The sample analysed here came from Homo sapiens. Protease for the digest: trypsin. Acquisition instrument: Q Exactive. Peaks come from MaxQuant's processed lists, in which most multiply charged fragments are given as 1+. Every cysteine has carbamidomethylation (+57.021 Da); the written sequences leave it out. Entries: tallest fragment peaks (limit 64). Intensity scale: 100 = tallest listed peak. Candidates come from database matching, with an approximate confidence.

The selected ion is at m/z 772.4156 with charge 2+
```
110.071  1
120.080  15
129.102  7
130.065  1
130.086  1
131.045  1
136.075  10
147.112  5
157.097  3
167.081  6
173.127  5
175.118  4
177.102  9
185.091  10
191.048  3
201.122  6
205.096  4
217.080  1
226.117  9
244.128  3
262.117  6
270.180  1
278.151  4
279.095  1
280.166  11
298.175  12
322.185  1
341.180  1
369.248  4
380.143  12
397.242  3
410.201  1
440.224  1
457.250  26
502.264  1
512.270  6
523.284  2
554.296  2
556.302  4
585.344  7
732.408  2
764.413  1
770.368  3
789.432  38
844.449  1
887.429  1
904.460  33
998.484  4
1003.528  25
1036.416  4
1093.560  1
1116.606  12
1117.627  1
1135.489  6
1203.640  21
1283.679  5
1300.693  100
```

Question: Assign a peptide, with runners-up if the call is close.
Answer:
  [Carbamyl]-SIPSLVDGFKPGQR (highly likely, 85%)

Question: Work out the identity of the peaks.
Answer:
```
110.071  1 ?
120.080  15 imm F
129.102  7 ?
130.065  1 ?
130.086  1 ?
131.045  1 b1
136.075  10 ?
147.112  5 ?
157.097  3 int PS-28
167.081  6 int PS-18
173.127  5 int SL-28
175.118  4 y1
177.102  9 int GF-28
185.091  10 int PS
191.048  3 ?
201.122  6 int SL
205.096  4 int GF
217.080  1 ?
226.117  9 b2-18
244.128  3 b2
262.117  6 ?
270.180  1 ?
278.151  4 ?
279.095  1 ?
280.166  11 int IPS-18
298.175  12 int IPS
322.185  1 ?
341.180  1 b3
369.248  4 ?
380.143  12 ?
397.242  3 int PSLV
410.201  1 b4-18
440.224  1 y4-17
457.250  26 y4
502.264  1 y9^2
512.270  6 int PSLVD
523.284  2 b5-18
554.296  2 ?
556.302  4 ?
585.344  7 y5
732.408  2 y6
764.413  1 ?
770.368  3 ?
789.432  38 y7
844.449  1 ?
887.429  1 y8-17
904.460  33 y8
998.484  4 ?
1003.528  25 y9
1036.416  4 ?
1093.560  1 ?
1116.606  12 y10
1117.627  1 ?
1135.489  6 ?
1203.640  21 y11
1283.679  5 ?
1300.693  100 y12
```